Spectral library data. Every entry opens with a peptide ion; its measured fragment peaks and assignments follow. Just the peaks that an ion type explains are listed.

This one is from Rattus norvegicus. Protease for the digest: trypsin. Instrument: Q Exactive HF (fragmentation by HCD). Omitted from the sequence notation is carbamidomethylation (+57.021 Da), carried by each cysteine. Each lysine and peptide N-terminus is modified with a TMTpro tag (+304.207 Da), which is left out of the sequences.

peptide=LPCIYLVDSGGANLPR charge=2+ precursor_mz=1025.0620
136.076 (7%) imm(Y)
158.092 (5%) y1-NH3
175.119 (16%) y1
230.096 (6%) int(PC-CO)
255.145 (15%) y2-NH3
258.091 (21%) int(PC)
272.171 (11%) y2
305.214 (75%) whole tag
371.175 (18%) int(PCI)
390.303 (81%) a1
418.298 (100%) b1
482.272 (4%) y4-NH3
534.239 (7%) int(PCIY)
647.323 (4%) int(PCIYL)
675.383 (8%) b3
684.378 (4%) y7
771.411 (52%) y8
788.464 (4%) b4
886.440 (8%) y9
985.504 (5%) y10
1098.590 (4%) y11
1261.652 (5%) y12
1631.821 (8%) y15
Confidence: very strong

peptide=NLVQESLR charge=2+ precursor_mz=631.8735
158.093 (26%) y1-NH3
175.119 (100%) y1
271.177 (14%) y2-NH3
288.203 (24%) y2
305.214 (18%) whole tag
327.130 (12%) int(QES-H2O)
345.141 (7%) int(QES)
357.177 (5%) int(VQE)
358.208 (11%) y3-NH3
375.235 (57%) y3
419.257 (48%) b1
504.278 (11%) y4
504.347 (18%) a2
532.342 (71%) b2
603.416 (7%) a3
615.310 (8%) y5-NH3
731.406 (15%) y6
759.469 (17%) b4
844.490 (15%) y7
888.511 (8%) b5
Confidence: very strong

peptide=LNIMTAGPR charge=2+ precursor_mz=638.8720
155.082 (14%) int(GP)
158.093 (27%) y1-NH3
175.119 (48%) y1
200.139 (35%) int(NI-CO)
215.085 (8%) int(MT-H2O)
228.134 (39%) int(NI)
233.096 (8%) int(MT)
255.145 (91%) y2-NH3
272.172 (32%) y2
305.214 (46%) whole tag
312.167 (84%) y3-NH3
329.193 (40%) y3
359.175 (12%) int(NIM)
383.204 (29%) y4-NH3
390.304 (32%) a1
400.230 (39%) y4
418.298 (49%) b1
484.252 (10%) y5-NH3
501.278 (20%) y5
532.342 (100%) b2
615.293 (9%) y6-NH3
617.431 (25%) a3
632.319 (21%) y6
645.426 (77%) b3
745.403 (24%) y7
776.466 (33%) b4
842.420 (22%) y8-NH3
859.445 (34%) y8
859.502 (10%) b5-H2O
877.513 (13%) b5
Confidence: very strong

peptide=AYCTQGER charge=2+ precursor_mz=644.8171
136.076 (18%) imm(Y)
157.109 (5%) y1-H2O
158.092 (31%) y1-NH3
175.119 (100%) y1
287.135 (13%) y2-NH3
297.119 (5%) int(QGE-H2O)
304.162 (5%) y2
305.214 (10%) whole tag
315.130 (6%) int(QGE)
344.156 (10%) y3-NH3
348.256 (12%) a1
361.182 (12%) y3
372.133 (4%) int(CTQ-H2O)
376.251 (36%) b1
390.144 (7%) int(CTQ)
425.148 (5%) int(YCT)
472.214 (9%) y4-NH3
489.241 (11%) y4
511.320 (6%) a2
539.315 (26%) b2
573.262 (5%) y5-NH3
590.289 (14%) y5
671.350 (8%) a3
699.345 (15%) b3
733.293 (5%) y6-NH3
750.319 (6%) y6
800.391 (5%) b4
913.383 (13%) y7
Confidence: very strong

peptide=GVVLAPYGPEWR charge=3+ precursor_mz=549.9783
136.076 (12%) imm(Y)
141.103 (3%) int(AP-CO)
155.082 (5%) int(GP)
158.093 (5%) y1-NH3
159.092 (6%) imm(W)
169.097 (3%) int(AP)
175.119 (19%) y1
199.108 (4%) int(PE-CO)
227.103 (6%) int(PE)
233.129 (27%) int(PY-CO)
261.124 (5%) int(PY)
284.124 (8%) int(GPE)
305.215 (9%) whole tag
318.145 (6%) int(PYG)
344.172 (8%) y2-NH3
361.198 (31%) y2
362.236 (24%) b1
413.182 (3%) int(PEW)
433.310 (18%) a2
461.305 (75%) b2
490.241 (2%) y3
532.379 (12%) a3
544.240 (2%) int(PYGPE)
560.373 (100%) b3
570.268 (4%) y4-NH3
587.295 (9%) y4
627.289 (8%) y5-NH3
644.316 (34%) y5
645.463 (4%) a4
673.458 (31%) b4
744.495 (8%) b5
790.353 (2%) y6-NH3
807.379 (27%) y6
887.405 (3%) y7-NH3
904.432 (33%) y7
975.470 (3%) y8
Confidence: very strong